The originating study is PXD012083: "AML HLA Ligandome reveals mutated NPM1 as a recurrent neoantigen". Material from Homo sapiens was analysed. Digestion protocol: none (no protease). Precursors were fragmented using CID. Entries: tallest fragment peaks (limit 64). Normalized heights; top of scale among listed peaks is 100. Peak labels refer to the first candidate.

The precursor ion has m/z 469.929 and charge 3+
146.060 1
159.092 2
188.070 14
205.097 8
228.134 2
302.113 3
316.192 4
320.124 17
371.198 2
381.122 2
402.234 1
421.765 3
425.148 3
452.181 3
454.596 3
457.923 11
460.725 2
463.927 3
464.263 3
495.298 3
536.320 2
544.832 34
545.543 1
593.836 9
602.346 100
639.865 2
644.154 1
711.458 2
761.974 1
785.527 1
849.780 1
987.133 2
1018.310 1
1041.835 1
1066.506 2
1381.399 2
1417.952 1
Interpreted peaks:
y1 +W 205.097
y2 +D 320.124
b7^2 421.765
b8^2 +F 495.298
b9^2 +V 544.832
b10^2 +D 602.346
y2-H2O 302.113
b9-NH3^2 536.320
b10-NH3^2 593.836
precursor-H2O^3 463.927
immonium W 159.092
precursor-H2O^3 iso1 464.263
Peptide call: KTKRSIQFVDW
Probability correct: 0.90
Chemical formula: C65H102N18O17 | Theoretical neutral mass: 1406.7670 Da | Explained intensity: 74% | Cleavages seen: 4 of 10 | Residues whose order the peaks leave open: K1-Q7